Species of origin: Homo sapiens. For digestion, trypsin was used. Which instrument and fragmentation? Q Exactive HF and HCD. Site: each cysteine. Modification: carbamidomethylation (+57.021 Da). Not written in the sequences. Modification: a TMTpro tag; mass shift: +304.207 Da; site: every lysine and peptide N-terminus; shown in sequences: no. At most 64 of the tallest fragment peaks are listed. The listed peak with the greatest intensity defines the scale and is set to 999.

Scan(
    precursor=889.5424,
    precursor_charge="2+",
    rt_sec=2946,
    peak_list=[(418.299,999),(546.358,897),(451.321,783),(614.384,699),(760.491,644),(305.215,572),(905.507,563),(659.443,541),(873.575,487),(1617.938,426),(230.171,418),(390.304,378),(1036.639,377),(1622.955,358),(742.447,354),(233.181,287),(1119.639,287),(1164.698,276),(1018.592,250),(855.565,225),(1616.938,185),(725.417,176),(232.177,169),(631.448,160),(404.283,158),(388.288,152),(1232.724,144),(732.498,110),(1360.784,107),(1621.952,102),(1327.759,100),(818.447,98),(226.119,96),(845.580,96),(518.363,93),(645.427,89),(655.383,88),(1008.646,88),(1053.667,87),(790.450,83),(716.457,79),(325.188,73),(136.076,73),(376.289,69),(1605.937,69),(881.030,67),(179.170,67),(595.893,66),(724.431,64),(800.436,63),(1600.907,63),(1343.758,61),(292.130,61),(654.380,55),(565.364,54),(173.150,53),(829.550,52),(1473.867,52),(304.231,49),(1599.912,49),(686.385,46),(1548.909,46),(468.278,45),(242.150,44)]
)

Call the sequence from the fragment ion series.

Precursor at m/z 889.5424 and 2+, hence neutral mass 1777.070 Da.

y series, read from the C-terminus, beginning at water plus a proton (19.018):
y1 451.321: +432.303 = K(+304.21)
y2 614.384: +163.063 = Y
y3 742.447: +128.063 = Q
y4 905.507: +163.060 = Y
y5 1018.592: +113.085 = L/I
y6 1119.639: +101.047 = T
y7 1232.724: +113.085 = L/I
y8 1360.784: +128.060 = Q
End of the y ladder to MH+: 417.29 = L/I with the terminal +304.21

b ladder as read from the N-terminus, with a proton (1.007) as the base:
b1 418.299: +417.292 = L/I with the terminal +304.21
b2 546.358: +128.059 = Q
b3 659.443: +113.085 = L/I
b4 760.491: +101.048 = T
b5 873.575: +113.084 = L/I
b6 1036.639: +163.064 = Y
b7 1164.698: +128.059 = Q
b8 1327.759: +163.061 = Y
Mass difference, last b ion to MH+ minus H2O: 432.31 = K(+304.21)

The match is LQLTLYQYK (calculated mass 1777.064 Da). Caveat: nothing in these steps tells L from I.

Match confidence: secure, 99%
Ions assigned:
* 136.076 = immonium Y
* 242.150 = internal QL
* 292.130 = internal YQ
* 305.215 = tag ion
* 390.304 = a1
* 418.299 = b1
* 451.321 = y1
* 518.363 = a2
* 546.358 = b2
* 614.384 = y2
* 631.448 = a3
* 659.443 = b3
* 724.431 = y3-18
* 725.417 = y3-17
* 732.498 = a4
* 742.447 = y3
* 760.491 = b4
* 845.580 = a5
* 855.565 = b5-18
* 873.575 = b5
* 881.030 = precursor-17^2+
* 905.507 = y4
* 1008.646 = a6
* 1018.592 = y5
* 1036.639 = b6
* 1119.639 = y6
* 1164.698 = b7
* 1232.724 = y7
* 1327.759 = b8
* 1343.758 = y8-17
* 1360.784 = y8